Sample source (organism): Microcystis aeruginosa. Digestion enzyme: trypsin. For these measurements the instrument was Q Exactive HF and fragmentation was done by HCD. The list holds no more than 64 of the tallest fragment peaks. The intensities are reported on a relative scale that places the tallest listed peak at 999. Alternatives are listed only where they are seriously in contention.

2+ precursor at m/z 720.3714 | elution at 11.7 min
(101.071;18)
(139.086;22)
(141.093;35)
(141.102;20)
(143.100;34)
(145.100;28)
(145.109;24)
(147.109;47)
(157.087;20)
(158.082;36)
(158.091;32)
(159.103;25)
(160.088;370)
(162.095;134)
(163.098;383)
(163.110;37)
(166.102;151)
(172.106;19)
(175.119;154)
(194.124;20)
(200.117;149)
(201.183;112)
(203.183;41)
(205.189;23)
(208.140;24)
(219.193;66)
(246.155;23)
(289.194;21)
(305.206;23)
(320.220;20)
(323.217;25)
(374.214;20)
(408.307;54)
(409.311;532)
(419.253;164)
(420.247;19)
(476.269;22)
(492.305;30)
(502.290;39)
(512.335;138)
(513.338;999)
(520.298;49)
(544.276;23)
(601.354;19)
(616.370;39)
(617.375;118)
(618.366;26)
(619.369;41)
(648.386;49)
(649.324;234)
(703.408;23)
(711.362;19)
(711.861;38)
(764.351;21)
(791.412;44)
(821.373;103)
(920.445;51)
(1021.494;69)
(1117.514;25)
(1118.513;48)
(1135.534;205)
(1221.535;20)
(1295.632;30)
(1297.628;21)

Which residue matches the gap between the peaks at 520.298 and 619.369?
The difference is 99.071, which corresponds to valine (V), residue mass 99.068.

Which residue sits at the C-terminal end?
Residue: arginine (R).

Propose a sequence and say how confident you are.
1. [iTRAQ8plex]-NTVGDSSTQAR (0.99)

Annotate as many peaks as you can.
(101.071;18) immonium Q
(139.086;22) ?
(141.093;35) ?
(141.102;20) ?
(143.100;34) ?
(145.100;28) ?
(145.109;24) ?
(147.109;47) ?
(157.087;20) ?
(158.082;36) ?
(158.091;32) y1-NH3
(159.103;25) ?
(160.088;370) ?
(162.095;134) ?
(163.098;383) ?
(163.110;37) ?
(166.102;151) ?
(172.106;19) ?
(175.119;154) y1
(194.124;20) ?
(200.117;149) ?
(201.183;112) ?
(203.183;41) ?
(205.189;23) ?
(208.140;24) ?
(219.193;66) ?
(246.155;23) y2
(289.194;21) ?
(305.206;23) ?
(320.220;20) ?
(323.217;25) ?
(374.214;20) y3
(408.307;54) ?
(409.311;532) ?
(419.253;164) b1
(420.247;19) ?
(476.269;22) ?
(492.305;30) a2
(502.290;39) b2-H2O
(512.335;138) ?
(513.338;999) ?
(520.298;49) b2
(544.276;23) y5-H2O
(601.354;19) b3-H2O
(616.370;39) ?
(617.375;118) ?
(618.366;26) ?
(619.369;41) b3
(648.386;49) ?
(649.324;234) y6
(703.408;23) ?
(711.362;19) p-H2O^2
(711.861;38) p-NH3^2
(764.351;21) y7
(791.412;44) b5
(821.373;103) y8
(920.445;51) y9
(1021.494;69) y10
(1117.514;25) ?
(1118.513;48) ?
(1135.534;205) ?
(1221.535;20) ?
(1295.632;30) ?
(1297.628;21) ?

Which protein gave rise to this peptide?
Elongation factor EF-G (fus, B0JHL1), residues 46 to 56.

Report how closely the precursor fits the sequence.
The expected m/z is 720.3732, making the error -2.5 ppm.